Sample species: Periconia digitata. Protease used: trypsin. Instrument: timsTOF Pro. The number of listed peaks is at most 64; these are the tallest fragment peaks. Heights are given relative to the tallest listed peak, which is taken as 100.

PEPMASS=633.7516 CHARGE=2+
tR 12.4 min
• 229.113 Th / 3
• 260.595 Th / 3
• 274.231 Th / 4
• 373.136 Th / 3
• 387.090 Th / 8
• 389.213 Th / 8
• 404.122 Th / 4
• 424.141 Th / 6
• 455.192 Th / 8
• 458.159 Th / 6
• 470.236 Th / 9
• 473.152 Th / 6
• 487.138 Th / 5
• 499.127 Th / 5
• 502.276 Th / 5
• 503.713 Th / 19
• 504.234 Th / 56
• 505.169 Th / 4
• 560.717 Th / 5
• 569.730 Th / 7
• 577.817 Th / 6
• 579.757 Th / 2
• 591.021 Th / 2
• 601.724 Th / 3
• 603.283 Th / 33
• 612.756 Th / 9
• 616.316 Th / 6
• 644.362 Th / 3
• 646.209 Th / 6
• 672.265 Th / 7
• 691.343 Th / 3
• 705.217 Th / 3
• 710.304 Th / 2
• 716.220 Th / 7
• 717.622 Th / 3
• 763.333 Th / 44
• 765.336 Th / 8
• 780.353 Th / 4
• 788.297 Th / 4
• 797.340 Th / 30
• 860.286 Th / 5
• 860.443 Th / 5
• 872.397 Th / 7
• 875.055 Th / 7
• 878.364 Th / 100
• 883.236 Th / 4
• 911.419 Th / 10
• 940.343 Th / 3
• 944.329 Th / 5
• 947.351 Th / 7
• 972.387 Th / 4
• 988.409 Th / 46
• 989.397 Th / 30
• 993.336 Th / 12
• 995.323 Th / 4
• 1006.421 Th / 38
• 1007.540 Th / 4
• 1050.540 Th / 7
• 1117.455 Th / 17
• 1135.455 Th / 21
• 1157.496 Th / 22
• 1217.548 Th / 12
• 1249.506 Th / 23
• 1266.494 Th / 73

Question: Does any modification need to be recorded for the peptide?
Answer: Yes, this peptide has carbamidomethylation on C5.

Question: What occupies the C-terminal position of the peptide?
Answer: Arginine, symbol R.

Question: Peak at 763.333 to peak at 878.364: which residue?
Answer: The residue mass of aspartate (D) is 115.027, which matches the gap of 115.031.

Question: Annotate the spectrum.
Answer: 373.14 -> EQD internal; 389.21 -> y(3); 404.12 -> QDC(cam) internal; 487.14 -> b(4)-NH3; 503.71 -> y(8)++; 504.23 -> y(4); 763.33 -> y(6); 860.29 -> b(7)-H2O; 878.36 -> y(7); 988.41 -> y(8)-H2O; 989.40 -> y(8)-NH3; 993.34 -> b(8); 1006.42 -> y(8); 1117.46 -> y(9)-H2O; 1135.46 -> y(9); 1266.49 -> precursor

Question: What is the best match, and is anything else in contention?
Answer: MEQDC(cam)VDDVR (confidence 99%)

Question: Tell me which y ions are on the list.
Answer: y3, y4, y6, y7, y8 and y9.